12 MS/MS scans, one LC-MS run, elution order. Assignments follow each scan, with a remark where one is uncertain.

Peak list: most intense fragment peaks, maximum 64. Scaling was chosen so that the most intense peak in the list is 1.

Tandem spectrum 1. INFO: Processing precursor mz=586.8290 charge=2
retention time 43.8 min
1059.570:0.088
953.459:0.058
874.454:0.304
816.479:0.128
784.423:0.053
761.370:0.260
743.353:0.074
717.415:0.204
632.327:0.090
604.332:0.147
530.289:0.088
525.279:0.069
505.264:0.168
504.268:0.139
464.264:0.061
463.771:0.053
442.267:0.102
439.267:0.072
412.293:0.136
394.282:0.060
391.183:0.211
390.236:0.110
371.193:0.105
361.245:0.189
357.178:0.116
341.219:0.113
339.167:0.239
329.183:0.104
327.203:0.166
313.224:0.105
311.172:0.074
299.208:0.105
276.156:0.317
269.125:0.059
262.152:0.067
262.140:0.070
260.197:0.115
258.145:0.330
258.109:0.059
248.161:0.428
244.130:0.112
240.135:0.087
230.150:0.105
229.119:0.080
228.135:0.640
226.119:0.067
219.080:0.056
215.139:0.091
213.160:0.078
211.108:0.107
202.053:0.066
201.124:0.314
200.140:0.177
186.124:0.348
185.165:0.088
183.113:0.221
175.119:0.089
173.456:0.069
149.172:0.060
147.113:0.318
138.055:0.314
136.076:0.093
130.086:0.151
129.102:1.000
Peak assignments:
129.102,y1-H2O
130.086,y1-NH3
147.113,y1
258.145,y2-H2O
276.156,y2
299.208,b3
357.178,QID internal
371.193,IEQ internal
391.183,y3
394.282,b4-H2O
412.293,b4
504.268,y4
505.264,b9-NH3^2+
530.289,y9^2+
632.327,y5
743.353,y6-H2O
761.370,y6
874.454,y7
1059.570,y9
Leading candidate: IGKIEQIDEK [near certain, 99%]

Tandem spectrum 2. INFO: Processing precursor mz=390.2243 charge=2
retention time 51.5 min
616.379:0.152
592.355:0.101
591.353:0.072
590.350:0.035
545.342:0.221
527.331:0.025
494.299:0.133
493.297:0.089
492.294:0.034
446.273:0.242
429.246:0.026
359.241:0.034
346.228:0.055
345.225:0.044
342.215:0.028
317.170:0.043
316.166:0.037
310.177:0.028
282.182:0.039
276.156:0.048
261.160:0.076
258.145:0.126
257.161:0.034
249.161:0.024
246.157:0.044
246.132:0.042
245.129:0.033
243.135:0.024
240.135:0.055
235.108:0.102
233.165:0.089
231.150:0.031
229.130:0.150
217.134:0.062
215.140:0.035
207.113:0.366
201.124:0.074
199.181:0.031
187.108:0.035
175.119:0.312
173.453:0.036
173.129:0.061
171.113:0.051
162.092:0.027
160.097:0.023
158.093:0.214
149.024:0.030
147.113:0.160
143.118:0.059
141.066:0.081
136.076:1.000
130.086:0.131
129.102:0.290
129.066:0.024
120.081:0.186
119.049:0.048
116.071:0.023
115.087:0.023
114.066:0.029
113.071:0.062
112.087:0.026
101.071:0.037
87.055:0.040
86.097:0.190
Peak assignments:
86.097,L/I immonium
112.087,R-NH3 immonium
136.076,Y immonium
143.118,AV-CO internal
158.093,y1-NH3
171.113,AV internal
173.129,SI-CO internal
175.119,y1
187.108,VS internal
201.124,SI internal
207.113,a2
229.130,y2-NH3
235.108,b2
240.135,AVS-H2O internal
246.157,y2
258.145,AVS internal
316.166,b3-H2O
342.215,y3-NH3
359.241,y3
429.246,y4-NH3
446.273,y4
527.331,y5-H2O
545.342,y5
616.379,y6
Leading candidate: YAVSIAR [near certain, 99%]

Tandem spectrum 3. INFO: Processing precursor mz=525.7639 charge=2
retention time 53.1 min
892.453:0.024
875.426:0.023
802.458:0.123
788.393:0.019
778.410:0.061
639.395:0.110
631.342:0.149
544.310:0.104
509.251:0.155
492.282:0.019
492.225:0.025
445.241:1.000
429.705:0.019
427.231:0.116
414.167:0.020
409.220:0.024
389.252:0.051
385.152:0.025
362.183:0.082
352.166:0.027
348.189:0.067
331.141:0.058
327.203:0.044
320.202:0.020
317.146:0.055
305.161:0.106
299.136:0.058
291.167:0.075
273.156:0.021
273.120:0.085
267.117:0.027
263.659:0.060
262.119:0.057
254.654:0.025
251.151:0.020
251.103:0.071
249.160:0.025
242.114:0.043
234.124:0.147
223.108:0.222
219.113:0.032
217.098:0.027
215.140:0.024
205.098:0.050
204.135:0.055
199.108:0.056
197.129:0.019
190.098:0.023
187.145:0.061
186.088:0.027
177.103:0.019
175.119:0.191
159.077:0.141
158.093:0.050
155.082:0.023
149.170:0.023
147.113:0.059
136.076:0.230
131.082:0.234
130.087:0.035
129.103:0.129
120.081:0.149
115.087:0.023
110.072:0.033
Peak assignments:
120.081,F immonium
129.103,y1-H2O
130.087,y1-NH3
131.082,a2
147.113,y1
155.082,PG internal
158.093,AN-CO internal
159.077,b2
186.088,AN internal
197.129,VP internal
204.135,y2
234.124,NF-CO internal
242.114,PGS internal
262.119,NF internal
273.120,b3
273.156,y3-H2O
291.167,y3
299.136,PGSG internal
348.189,y4
427.231,y5-H2O
445.241,y5
544.310,y6
631.342,y7
778.410,y8
875.426,y9-NH3
892.453,y9
Leading candidate: SANFSVPGSGK [near certain, 99%]

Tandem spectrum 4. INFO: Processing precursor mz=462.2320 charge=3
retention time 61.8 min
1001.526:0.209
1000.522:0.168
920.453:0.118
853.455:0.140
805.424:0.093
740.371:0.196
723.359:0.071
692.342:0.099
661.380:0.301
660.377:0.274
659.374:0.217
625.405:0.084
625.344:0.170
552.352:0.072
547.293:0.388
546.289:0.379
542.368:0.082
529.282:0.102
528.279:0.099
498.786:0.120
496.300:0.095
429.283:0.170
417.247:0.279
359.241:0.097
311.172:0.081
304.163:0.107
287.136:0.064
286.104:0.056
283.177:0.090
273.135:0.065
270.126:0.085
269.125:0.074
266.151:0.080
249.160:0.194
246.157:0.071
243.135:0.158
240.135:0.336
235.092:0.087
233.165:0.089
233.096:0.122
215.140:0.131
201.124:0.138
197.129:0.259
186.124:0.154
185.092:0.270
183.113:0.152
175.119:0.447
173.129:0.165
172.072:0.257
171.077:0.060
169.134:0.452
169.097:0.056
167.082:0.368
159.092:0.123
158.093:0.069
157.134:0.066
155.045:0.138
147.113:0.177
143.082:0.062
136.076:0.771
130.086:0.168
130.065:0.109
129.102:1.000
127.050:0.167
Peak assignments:
129.102,y1-H2O
130.086,y1-NH3
136.076,Y immonium
147.113,y1
249.160,a2
692.342,y5
805.424,y6
920.453,y7
Leading candidate: YLSTDLMREEK [very likely, 90%]

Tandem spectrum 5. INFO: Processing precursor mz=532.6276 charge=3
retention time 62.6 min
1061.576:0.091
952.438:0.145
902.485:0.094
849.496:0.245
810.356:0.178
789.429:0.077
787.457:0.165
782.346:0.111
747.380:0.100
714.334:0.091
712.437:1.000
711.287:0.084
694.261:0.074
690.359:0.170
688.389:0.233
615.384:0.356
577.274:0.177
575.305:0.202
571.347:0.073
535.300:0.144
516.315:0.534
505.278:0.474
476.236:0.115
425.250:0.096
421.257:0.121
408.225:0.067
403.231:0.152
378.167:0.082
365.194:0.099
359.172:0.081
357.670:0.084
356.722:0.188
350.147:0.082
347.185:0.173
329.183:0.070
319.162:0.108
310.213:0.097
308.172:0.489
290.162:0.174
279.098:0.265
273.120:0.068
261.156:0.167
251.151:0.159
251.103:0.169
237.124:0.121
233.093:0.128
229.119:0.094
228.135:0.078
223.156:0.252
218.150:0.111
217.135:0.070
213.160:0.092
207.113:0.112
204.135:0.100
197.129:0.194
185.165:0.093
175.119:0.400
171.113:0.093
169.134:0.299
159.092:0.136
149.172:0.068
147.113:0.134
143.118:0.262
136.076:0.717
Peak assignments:
143.118,a2
169.134,PV-CO internal
171.113,b2
175.119,y1
185.165,VL-CO internal
197.129,PV internal
213.160,VL internal
223.156,HI-CO internal
228.135,IN internal
229.119,ID internal
251.151,HI internal
273.120,y2-NH3
290.162,b3-H2O
308.172,b3
310.213,PVL internal
350.147,PDH internal
356.722,y6^2+
365.194,HIN internal
403.231,y3
421.257,b4
425.250,y7^2+
516.315,y4
535.300,b5
615.384,y5
712.437,y6
747.380,b7
849.496,y7
1061.576,y9
Leading candidate: AVHINPDHPVLIDR [near certain, 99%]

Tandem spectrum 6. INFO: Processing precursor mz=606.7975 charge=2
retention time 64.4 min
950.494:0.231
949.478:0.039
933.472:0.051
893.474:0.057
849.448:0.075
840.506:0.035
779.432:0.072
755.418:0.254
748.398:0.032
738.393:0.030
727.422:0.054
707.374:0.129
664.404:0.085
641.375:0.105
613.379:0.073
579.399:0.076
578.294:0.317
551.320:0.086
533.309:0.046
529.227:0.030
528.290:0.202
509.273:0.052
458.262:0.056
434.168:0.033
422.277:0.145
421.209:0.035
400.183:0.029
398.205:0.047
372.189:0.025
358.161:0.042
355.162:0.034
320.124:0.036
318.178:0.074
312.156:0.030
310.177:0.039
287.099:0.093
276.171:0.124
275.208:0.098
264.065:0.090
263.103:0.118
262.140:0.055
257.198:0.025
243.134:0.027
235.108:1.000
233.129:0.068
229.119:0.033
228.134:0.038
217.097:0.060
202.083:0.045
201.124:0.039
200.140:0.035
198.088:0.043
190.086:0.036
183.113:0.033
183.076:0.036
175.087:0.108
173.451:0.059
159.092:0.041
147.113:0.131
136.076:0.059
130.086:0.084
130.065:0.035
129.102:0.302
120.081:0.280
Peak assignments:
120.081,F immonium
129.102,y1-H2O
130.086,y1-NH3
147.113,y1
201.124,DI-CO internal
229.119,DI internal
235.108,a2
243.134,IE internal
257.198,y2-H2O
263.103,b2
275.208,y2
276.171,FK internal
287.099,GND internal
320.124,b3
358.161,DIE internal
400.183,GNDI internal
422.277,y3
434.168,b4
533.309,y4-H2O
551.320,y4
664.404,y5
779.432,y6
893.474,y7
933.472,y8-NH3
950.494,y8
Leading candidate: DFGNDIEFKK [near certain, 99%]

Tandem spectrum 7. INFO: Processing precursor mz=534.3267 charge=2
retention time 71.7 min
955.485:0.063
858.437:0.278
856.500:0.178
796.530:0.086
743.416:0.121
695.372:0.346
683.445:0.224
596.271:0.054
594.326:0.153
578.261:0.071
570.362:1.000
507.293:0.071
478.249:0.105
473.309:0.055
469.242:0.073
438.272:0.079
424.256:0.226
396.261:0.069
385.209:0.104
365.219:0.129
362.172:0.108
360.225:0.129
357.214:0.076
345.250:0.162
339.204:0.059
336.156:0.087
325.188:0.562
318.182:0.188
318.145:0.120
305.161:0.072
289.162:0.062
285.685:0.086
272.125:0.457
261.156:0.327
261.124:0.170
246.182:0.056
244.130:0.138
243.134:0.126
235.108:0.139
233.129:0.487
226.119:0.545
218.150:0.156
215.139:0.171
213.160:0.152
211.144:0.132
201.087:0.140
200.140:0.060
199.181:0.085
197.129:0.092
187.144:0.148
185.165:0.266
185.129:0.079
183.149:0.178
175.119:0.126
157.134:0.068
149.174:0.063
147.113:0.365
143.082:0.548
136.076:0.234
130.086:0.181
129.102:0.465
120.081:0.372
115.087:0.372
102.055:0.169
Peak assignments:
102.055,E immonium
115.087,a2
129.102,y1-H2O
130.086,y1-NH3
143.082,b2
147.113,y1
244.130,a3
246.182,y2
272.125,b3
285.685,y5^2+
325.188,PQV internal
339.204,IPQ internal
345.250,y3
357.214,a4
385.209,b4
424.256,PQVV internal
438.272,IPQV internal
473.309,y4
570.362,y5
683.445,y6
796.530,y7
Leading candidate: AAEIIPQVVK [near certain, 99%]
Apparently also in the isolation window: LPYTSFVNK (2+), giving b2 211.144, y2 261.156, y3 360.225, y4 507.293, y5 594.326, y6 695.372, y7 858.437, y8 955.485

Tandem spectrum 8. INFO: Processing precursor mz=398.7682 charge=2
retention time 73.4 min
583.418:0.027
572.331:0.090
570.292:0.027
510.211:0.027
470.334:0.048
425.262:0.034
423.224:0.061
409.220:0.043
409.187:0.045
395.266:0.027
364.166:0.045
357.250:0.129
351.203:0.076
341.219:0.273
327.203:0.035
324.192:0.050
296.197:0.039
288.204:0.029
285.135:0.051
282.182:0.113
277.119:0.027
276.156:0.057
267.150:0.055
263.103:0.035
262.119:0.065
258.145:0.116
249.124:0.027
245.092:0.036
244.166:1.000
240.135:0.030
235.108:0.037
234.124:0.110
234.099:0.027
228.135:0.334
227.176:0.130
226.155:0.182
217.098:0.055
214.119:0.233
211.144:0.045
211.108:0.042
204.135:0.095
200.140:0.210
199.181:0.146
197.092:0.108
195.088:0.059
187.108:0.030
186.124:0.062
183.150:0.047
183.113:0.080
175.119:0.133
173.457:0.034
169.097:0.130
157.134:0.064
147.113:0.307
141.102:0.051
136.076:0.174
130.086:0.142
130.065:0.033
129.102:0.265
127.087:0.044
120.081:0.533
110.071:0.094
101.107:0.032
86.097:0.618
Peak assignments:
86.097,L/I immonium
101.107,K immonium
129.102,y1-H2O
130.086,y1-NH3
147.113,y1
186.124,a2
197.092,b2-NH3
214.119,b2
226.155,y2-H2O
244.166,y2
327.203,b3
341.219,NIL internal
357.250,y3
470.334,y4
583.418,y5
Leading candidate: VNILLPK [near certain, 99%]

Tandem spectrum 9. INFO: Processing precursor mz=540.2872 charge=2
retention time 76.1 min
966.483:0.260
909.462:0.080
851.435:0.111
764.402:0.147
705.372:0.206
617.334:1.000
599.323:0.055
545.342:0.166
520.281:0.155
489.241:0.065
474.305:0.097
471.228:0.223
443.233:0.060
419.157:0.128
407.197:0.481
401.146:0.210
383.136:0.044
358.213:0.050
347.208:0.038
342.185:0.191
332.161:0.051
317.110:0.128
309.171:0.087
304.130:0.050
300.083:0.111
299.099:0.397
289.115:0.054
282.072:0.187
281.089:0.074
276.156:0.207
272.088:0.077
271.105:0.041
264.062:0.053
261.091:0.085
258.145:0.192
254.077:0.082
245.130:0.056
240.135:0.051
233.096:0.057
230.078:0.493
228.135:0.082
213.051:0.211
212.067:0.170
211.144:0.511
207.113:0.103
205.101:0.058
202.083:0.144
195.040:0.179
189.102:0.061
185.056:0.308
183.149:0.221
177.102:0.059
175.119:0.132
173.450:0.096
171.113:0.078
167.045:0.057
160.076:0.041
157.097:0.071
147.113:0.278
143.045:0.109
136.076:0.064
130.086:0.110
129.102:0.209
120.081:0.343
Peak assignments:
120.081,F immonium
171.113,b2
175.119,y1
228.135,b3
474.305,y4
545.342,y5
705.372,y6
909.462,y8
966.483,y9
Leading candidate: IGGFC(cam)ASLVR [very likely, 90%]
Apparently also in the isolation window: DNSFPLMEK (2+), giving y1 147.113, b2 230.078, y2 276.156, b3 317.110, y3 407.197, y4 520.281, y5 617.334, y6 764.402, y7 851.435

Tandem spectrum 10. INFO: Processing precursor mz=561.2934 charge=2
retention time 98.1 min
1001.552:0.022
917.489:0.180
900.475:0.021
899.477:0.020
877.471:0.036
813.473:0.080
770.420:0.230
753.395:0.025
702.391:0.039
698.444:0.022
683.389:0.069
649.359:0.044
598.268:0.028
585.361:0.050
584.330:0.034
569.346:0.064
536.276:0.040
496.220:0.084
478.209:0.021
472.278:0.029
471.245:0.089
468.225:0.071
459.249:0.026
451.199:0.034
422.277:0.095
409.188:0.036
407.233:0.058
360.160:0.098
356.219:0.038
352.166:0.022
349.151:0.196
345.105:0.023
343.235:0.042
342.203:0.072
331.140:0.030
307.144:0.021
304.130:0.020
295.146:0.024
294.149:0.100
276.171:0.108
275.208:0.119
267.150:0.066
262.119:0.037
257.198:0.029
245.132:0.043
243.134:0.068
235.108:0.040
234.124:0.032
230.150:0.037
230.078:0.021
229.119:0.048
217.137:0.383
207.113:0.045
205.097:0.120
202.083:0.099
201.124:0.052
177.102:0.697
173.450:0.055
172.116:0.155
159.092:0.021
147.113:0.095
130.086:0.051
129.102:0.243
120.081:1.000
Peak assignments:
120.081,F immonium
129.102,y1-H2O
130.086,y1-NH3
147.113,y1
177.102,a2
202.083,SN internal
205.097,b2
207.113,FS-CO internal
234.124,NF-CO internal
235.108,FS internal
257.198,y2-H2O
262.119,NF internal
267.150,FF-CO internal
275.208,y2
276.171,FK internal
295.146,FF internal
331.140,FSN-H2O internal
349.151,FSN internal
352.166,b3
409.188,NFF internal
422.277,y3
459.249,y7^2+
496.220,FFSN internal
569.346,y4
683.389,y5
753.395,y6-NH3
770.420,y6
899.477,y7-H2O
900.475,y7-H2O 13C
917.489,y7
Leading candidate: GFFSNFFKK [near certain, 99%]
Apparently also in the isolation window: MLDILEIM(ox)K (2+), giving b2 245.132, y2 294.149, b3 360.160, y3 407.233, y4 536.276, y5 649.359, y7 877.471

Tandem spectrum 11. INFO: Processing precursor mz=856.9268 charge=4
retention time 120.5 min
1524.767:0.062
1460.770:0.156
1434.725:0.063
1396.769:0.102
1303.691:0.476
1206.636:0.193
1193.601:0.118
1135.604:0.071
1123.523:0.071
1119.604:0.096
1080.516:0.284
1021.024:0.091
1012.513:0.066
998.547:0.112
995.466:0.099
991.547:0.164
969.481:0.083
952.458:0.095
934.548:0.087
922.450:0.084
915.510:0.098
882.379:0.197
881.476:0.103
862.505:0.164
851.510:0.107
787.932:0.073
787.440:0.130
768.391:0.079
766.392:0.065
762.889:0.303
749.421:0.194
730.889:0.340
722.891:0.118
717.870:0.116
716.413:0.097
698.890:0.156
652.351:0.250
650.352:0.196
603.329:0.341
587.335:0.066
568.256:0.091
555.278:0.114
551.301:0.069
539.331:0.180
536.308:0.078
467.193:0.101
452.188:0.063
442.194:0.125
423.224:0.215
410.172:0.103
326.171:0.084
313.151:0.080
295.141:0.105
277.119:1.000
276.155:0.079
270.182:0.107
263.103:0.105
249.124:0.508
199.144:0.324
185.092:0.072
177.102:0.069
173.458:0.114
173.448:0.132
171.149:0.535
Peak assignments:
171.149,a2
199.144,b2
270.182,b3
326.171,DIP internal
410.172,FFD internal
452.188,HADQ internal
467.193,GFFD internal
539.331,y5-CH4SO
603.329,y5
716.413,y6
730.889,y13-CH4SO^2+
762.889,y13^2+
766.392,b7
851.510,y8-CH4SO
915.510,y8
952.458,b9
998.547,y9-CH4SO
1080.516,b10
1135.604,y10-CH4SO
1193.601,b11
1460.770,y13-CH4SO
1524.767,y13
Leading candidate: VVAMDLHADQIQGFFDIPLDHM(ox)QALPLM(ox)AR [very likely, 90%]
Apparently also in the isolation window: FEMPSQELVNIFEK (2+), giving y2 276.155, b2 277.119, y3 423.224, y4 536.308, y5 650.352, y6 749.421, y7 862.505, y8 991.547, y9 1119.604, y10 1206.636, y11 1303.691, y12 1434.725

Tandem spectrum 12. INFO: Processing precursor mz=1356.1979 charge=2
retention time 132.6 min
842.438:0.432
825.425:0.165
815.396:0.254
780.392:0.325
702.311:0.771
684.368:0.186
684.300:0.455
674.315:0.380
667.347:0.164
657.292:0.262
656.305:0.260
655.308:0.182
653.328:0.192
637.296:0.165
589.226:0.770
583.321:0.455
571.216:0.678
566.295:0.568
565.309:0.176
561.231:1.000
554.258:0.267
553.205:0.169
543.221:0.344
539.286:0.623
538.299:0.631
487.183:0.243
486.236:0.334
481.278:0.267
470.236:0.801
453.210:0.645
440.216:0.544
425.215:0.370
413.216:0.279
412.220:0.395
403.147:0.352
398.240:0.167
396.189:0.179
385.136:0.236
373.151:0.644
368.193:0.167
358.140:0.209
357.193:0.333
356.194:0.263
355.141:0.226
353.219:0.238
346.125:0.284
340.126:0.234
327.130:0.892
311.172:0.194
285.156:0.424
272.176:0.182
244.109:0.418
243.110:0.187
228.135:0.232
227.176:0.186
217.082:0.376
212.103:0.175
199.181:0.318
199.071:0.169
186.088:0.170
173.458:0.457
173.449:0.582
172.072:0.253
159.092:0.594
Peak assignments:
159.092,W immonium
186.088,GGA internal
199.071,b2-H2O
217.082,b2
228.135,LGG internal
243.110,AGN internal
285.156,GNL internal
327.130,PND internal
346.125,b3
355.141,EGW-H2O internal
356.194,AGNL internal
357.193,GWI internal
373.151,EGW internal
385.136,b4-H2O
398.240,GNLI internal
403.147,b4
440.216,PNDI internal
486.236,EGWI internal
539.286,PNDIV internal
561.231,a5
571.216,b5-H2O
589.226,b5
674.315,a6
684.300,b6-H2O
702.311,b6
815.396,b7
Leading candidate: SEEGWIITNPNDIVSATLGGAGNLIGL [toss-up, 60%]

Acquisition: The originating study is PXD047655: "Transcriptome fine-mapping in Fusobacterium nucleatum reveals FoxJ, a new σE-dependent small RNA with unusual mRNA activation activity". Sample organism: Fusobacterium nucleatum subsp. nucleatum ATCC 23726. The sample: strain: ATCC 23726; material: cells; genome: NZ_CP028109.1. Protease: trypsin. Fragment spectra were generated by HCD and measured on Orbitrap Fusion.